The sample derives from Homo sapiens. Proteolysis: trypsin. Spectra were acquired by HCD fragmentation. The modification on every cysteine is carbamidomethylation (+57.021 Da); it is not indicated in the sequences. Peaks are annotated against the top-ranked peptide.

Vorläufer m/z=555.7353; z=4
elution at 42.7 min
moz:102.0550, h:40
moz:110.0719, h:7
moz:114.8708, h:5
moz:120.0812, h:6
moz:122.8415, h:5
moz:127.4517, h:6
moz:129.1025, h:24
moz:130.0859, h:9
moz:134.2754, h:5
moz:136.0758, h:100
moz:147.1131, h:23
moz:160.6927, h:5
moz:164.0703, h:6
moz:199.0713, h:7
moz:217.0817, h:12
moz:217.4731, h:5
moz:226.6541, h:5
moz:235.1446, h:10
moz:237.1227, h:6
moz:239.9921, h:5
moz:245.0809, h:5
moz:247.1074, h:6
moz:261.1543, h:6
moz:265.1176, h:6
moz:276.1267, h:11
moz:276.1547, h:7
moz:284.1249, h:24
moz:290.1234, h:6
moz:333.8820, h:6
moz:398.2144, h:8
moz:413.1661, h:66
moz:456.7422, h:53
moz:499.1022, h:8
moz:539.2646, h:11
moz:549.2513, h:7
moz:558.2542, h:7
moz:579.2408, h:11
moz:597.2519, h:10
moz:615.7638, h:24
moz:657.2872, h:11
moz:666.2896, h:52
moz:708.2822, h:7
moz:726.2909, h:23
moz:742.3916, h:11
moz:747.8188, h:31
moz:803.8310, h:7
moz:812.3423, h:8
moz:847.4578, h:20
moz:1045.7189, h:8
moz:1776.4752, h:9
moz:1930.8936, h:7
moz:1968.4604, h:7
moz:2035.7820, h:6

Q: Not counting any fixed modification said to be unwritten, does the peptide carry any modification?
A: None to report.

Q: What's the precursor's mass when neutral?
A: Neutral mass = 4 × (m/z − 1.00728) = 2218.912 Da.

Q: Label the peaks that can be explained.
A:
102.0550,Imm-E
110.0719,Imm-H
129.1025,y1-H2O
130.0859,y1-NH3
136.0758,Imm-Y
147.1131,y1
199.0713,internal SE-H2O
217.0817,internal SE
237.1227,internal YT-CO
247.1074,internal YT-H2O
261.1543,y2
265.1176,internal YT
284.1249,b3
398.2144,y3
413.1661,b4
549.2513,y9-H2O²⁺
558.2542,y9²⁺
579.2408,b6-H2O
597.2519,b6
615.7638,y10²⁺
657.2872,y11-H2O²⁺
666.2896,y11²⁺
726.2909,b7
742.3916,y6
747.8188,y12²⁺
803.8310,y13-NH3²⁺
812.3423,y13²⁺

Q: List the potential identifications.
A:
  PGEEPSEYTDEEDTKDHNK [0.99]

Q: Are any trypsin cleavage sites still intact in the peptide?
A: missed=1; after K15.

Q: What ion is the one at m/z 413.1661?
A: The peak at m/z 413.1661 is the ion b4, which here means the first 4 residues (PGEE), charge 1+.

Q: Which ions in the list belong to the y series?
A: y1, y2, y3, y6, y9, y10, y11, y12 and y13.

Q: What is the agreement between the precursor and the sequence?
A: The expected m/z is 555.7357, making the error -0.8 ppm.